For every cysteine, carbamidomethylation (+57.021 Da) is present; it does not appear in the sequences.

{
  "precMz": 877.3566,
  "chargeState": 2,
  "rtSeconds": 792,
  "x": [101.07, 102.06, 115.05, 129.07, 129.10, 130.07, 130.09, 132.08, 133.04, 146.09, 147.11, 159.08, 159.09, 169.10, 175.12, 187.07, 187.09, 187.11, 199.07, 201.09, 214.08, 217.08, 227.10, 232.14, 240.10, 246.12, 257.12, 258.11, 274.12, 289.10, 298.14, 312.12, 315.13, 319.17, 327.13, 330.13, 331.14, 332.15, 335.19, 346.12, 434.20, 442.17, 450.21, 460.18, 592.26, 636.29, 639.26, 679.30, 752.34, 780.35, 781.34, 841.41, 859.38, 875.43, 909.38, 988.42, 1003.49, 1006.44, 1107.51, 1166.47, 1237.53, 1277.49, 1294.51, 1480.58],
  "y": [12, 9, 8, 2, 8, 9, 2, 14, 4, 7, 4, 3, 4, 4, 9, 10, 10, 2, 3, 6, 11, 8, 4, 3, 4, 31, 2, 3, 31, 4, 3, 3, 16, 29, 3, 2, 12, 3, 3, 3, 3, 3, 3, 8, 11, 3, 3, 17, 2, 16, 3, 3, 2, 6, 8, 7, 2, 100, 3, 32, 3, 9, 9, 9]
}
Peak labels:
101.07,immonium Q
102.06,immonium E
133.04,immonium C(cam)
159.08,internal-GT
159.09,immonium W
175.12,y1
187.07,internal-GE
199.07,internal-TD-H2O
217.08,internal-TD
227.10,internal-PE
232.14,y2
240.10,internal-EQ-H2O
246.12,a2
258.11,internal-EQ
274.12,b2
289.10,internal-QC
315.13,internal-GEQ
319.17,y3
331.14,b3
434.20,y4
442.17,b4-H2O
460.18,b4
592.26,y6
639.26,y12-NH3 2+
679.30,y7
780.35,y8
909.38,y9
988.42,y10-H2O
1006.44,y10
1166.47,y11
1277.49,y12-NH3
1480.58,y14
Best hit: SWGEQCPETSGTDSGR
Reliability: secure
PTMs: only the fixed ones
Chemical formula: C69H104N22O30S
Monoisotopic mass: 1752.7009 Da
Share of listed intensity explained: 74%
Protein match: Inositol-trisphosphate 3-kinase B (ITPKB, P27987)
Precursor neutral mass: 1752.699 Da

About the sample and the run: The sample originates from Homo sapiens. Enzyme: trypsin. Ions fragmented via HCD.